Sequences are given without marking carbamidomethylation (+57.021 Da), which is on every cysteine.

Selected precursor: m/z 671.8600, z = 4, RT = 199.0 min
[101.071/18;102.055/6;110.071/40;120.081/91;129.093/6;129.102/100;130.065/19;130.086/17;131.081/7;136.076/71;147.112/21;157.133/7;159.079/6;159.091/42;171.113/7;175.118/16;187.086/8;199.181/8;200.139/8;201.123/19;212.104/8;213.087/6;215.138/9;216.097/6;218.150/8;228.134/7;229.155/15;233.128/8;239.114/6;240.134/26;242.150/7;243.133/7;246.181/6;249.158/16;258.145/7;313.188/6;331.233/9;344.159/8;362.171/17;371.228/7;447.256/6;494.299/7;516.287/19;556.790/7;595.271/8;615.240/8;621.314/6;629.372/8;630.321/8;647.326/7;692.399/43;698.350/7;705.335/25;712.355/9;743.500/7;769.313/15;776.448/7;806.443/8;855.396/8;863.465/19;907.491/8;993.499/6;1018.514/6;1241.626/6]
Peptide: EKLEAYQHLFYLLQTNPTYLAK picked at isotope +1
Estimated probability: 0.90
Elemental formula: C127H191N29O35 | Theoretical neutral mass: 2682.4057 Da | Matched intensity: 63% | Bonds covered: 11 of 21 | From protein: Ras GTPase-activating-like protein IQGAP1 (IQGAP1, P46940) | Protein positions: 967-988 | Organism: Homo sapiens | Residues whose order the peaks leave open: E1-K2, E4-L9, Y11-Q14, P17-T18
Annotated peaks: 147.112 [y1] | 218.150 [y2] | 331.233 [y3] | 494.299 [y4] | 692.399 [y6] | 806.443 [y7] | 907.491 [y8] | 258.145 [b2] | 371.228 [b3] | 556.790 [b9++] | 630.321 [b10++] | 129.102 [y1-H2O] | 130.086 [y1-NH3] | 200.139 [y2-H2O] | 201.123 [y2-NH3] | 1018.514 [y9-NH3] | 240.134 [b2-H2O] | 1241.626 [b10-H2O] | 621.314 [b10-H2O++] | 102.055 [a1] | 212.104 [int(NP)] | 215.138 [int(LE-CO)] | 216.097 [int(TN)] | 242.150 [int(LQ)] | 243.133 [int(LE)] | 344.159 [int(QTN)] | 362.171 [int(PTY)] | 101.071 [Q immonium] | 110.071 [H immonium] | 120.081 [F immonium] | 136.076 [Y immonium]

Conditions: This sample is of Homo sapiens origin. Sample details: material: primary fibroblasts; treatment: interleukin 1-beta; extract: cytoplasmic fraction; method: Q Exactive, data-dependent, label-free. The protein sample was treated with trypsin for digestion. Fragmentation by HCD.